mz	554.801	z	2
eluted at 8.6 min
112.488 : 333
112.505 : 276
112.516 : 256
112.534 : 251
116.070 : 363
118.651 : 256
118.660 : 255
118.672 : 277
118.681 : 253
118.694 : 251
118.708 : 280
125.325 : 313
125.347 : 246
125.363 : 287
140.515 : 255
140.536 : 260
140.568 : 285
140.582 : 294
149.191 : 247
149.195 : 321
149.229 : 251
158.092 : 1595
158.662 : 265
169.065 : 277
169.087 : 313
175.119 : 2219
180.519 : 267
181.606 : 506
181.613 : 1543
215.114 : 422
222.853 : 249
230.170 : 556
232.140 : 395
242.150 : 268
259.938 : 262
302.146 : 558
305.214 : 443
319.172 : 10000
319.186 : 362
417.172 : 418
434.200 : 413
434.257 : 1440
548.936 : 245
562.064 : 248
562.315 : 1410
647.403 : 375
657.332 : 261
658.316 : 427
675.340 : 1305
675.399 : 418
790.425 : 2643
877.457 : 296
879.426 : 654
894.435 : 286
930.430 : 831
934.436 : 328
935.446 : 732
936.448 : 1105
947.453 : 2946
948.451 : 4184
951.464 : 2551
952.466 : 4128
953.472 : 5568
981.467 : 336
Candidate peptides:
#1 [TMTpro]-EQLDSGR, probability 0.99
PTMs: a TMTpro tag on the N-terminus
Formula: C39[13C]7H78N12[15N]2O17
Matched intensity: 42%
Organism: Homo sapiens
Observed mass: 1107.587 Da
Residues whose order the peaks leave open: none
Peak labels: 158.09 y1-NH3, 175.12 y1, 215.11 y2-NH3, 232.14 y2, 242.15 internal-QL, 302.15 y3-NH3, 305.21 whole tag, 319.17 y3, 417.17 y4-NH3, 434.20 y4, 434.26 b1, 562.32 b2, 647.40 a3, 657.33 y6-H2O, 658.32 y6-NH3, 675.34 y6, 675.40 b3, 790.43 b4, 877.46 b5

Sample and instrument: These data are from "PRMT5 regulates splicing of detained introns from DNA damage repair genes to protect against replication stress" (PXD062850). The specimen is from Homo sapiens. The sample: material: Merkel cell carcinoma cells. Peptides were generated by digestion with trypsin. Instrument = Orbitrap Eclipse; fragmentation = HCD.